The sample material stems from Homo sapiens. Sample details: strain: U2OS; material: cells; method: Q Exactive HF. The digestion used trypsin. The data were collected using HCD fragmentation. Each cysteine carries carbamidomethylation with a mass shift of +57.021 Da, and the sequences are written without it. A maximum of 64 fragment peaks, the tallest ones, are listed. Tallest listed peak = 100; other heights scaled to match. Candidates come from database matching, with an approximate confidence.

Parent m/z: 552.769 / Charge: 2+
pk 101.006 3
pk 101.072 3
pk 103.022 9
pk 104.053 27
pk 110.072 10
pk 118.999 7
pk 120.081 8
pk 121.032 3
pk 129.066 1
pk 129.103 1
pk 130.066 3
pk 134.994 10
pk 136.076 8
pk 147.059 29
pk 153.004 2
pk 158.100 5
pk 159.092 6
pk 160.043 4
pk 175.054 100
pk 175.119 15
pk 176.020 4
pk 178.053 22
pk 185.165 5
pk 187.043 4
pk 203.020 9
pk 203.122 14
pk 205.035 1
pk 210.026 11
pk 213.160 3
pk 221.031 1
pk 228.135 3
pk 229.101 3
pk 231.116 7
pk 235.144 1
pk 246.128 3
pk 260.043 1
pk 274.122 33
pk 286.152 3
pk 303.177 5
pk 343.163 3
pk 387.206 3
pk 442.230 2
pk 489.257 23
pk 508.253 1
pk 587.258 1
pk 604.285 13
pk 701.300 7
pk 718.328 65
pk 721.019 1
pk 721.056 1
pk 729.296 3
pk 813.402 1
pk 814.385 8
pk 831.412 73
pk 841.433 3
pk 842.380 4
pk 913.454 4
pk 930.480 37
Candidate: [Carbamyl]-MVLNDWQR
ID confidence: very high, 99%
Theoretical neutral mass: 1103.5182 Da | Taxon: Homo sapiens
Peaks accounted for: {"imm. Q": 101.072, "imm. M": 104.053, "a1": 147.059, "imm. W": 159.092, "b1": 175.054, "y1": 175.119, "int VL-CO": 185.165, "int VL": 213.160, "int LN": 228.135, "a2": 246.128, "b2": 274.122, "y2-NH3": 286.152, "y2": 303.177, "int LND": 343.163, "b3": 387.206, "int VLND": 442.230, "y3": 489.257, "y4-NH3": 587.258, "y4": 604.285, "y5-NH3": 701.300, "y5": 718.328, "y6-H2O": 813.402, "y6-NH3": 814.385, "y6": 831.412, "y7-NH3": 913.454, "y7": 930.480}